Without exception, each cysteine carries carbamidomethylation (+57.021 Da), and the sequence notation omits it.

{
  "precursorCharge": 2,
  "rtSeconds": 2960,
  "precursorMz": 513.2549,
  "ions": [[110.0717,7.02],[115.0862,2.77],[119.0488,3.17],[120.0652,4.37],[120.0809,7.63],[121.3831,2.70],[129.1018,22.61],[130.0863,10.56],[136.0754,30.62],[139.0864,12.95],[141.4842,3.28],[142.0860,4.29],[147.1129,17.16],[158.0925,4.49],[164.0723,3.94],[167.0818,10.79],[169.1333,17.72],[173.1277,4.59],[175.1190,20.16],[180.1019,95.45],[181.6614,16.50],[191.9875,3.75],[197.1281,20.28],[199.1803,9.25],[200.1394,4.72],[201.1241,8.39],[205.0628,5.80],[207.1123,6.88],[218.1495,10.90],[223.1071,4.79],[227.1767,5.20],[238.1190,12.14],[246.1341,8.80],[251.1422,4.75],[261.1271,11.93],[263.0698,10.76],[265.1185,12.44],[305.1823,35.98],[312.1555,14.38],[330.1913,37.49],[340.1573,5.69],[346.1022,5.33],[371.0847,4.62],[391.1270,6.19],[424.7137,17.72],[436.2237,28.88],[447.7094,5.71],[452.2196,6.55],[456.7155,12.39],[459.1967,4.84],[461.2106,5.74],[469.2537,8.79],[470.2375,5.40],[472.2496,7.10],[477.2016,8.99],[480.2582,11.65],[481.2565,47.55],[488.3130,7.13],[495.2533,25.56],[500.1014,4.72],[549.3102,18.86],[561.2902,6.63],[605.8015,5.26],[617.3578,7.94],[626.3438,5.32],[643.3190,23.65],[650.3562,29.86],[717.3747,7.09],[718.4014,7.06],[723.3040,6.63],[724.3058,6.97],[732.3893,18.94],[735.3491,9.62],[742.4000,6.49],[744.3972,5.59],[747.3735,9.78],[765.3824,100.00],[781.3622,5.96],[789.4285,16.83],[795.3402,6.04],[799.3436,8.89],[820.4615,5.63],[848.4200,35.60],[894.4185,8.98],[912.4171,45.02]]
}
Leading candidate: LM(+15.99)DTIMSAK, probability 99%
Mass error: +1.9 ppm; Matched intensity: 45%; Cleavages seen: 8 of 8; Protein's organism: Mycobacterium tuberculosis; Precursor neutral mass: 1024.495 Da; Stretches of unproven order: none
Peak annotations: 147.11 (y1); 218.15 (y2); 305.18 (y3); 436.22 (y4); 549.31 (y5); 650.36 (y6); 765.38 (y7); 912.42 (y8); 456.72 (y8(2+)); 261.13 (b2); 477.20 (b4); 129.10 (y1-H2O); 130.09 (y1-NH3); 200.14 (y2-H2O); 201.12 (y2-NH3); 747.37 (y7-H2O); 848.42 (y8-CH4SO); 424.71 (y8-CH4SO(2+)); 447.71 (y8-H2O(2+)); 197.13 (b2-CH4SO); 312.16 (b3-CH4SO); 481.26 (p-CH4SO(2+)); 461.21 (internal-DTIM)

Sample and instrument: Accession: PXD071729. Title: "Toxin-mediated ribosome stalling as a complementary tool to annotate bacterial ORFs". The biological source of the sample is Mycobacterium tuberculosis H37Rv. The protein sample was treated with trypsin for digestion. Instrument = Orbitrap Eclipse.